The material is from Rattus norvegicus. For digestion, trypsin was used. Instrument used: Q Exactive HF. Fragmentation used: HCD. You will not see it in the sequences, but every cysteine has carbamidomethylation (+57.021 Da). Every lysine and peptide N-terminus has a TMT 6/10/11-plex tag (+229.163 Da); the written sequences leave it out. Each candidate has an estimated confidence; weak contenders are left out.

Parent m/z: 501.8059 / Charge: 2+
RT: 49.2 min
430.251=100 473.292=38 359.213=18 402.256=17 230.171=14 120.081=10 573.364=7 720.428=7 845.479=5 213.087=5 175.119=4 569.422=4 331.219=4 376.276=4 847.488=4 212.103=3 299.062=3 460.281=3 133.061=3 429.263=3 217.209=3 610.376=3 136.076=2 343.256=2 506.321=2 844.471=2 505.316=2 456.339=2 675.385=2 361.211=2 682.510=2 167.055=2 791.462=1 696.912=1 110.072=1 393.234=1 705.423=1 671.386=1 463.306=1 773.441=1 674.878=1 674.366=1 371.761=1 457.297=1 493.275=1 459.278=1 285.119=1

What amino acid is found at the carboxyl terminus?
Arginine, written R.

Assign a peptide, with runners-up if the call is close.
TAAQARR (probable)

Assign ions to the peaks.
y1 (175.119), b1 (331.219), b2 (402.256), b3 (473.292), intact tag (230.171)

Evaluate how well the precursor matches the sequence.
Since the calculated m/z is 501.8039, the error works out to +3.9 ppm.

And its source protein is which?
Heterogeneous nuclear ribonucleoprotein Q (Syncrip, Q7TP47), residues 208 to 214 (not unique: other genes encoding it, 1).